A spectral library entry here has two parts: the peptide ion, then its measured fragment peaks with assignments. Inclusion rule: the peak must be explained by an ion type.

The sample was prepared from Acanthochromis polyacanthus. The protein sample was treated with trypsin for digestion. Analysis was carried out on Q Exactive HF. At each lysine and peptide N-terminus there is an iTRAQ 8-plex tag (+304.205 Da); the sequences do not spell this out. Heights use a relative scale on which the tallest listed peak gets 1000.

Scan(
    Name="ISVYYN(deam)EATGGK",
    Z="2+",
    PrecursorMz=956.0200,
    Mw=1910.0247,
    moz=[305.210,390.299,418.294,451.316,487.316,505.327,508.338,565.360,576.400,586.385,604.395,666.409,737.443,767.462,866.486,981.515,1045.550,1144.574,1307.647,1493.746],
    intensity=[452,171,1000,373,246,398,182,255,120,229,289,177,137,284,136,128,171,151,149,168],
    assignment=["tag ion","a1","b1","y1","b2-18","b2","y2","y3","a3","b3-18","b3","y4","y5","b4","y6","y7","b6","y8","y9","y11"]
)
ID confidence: high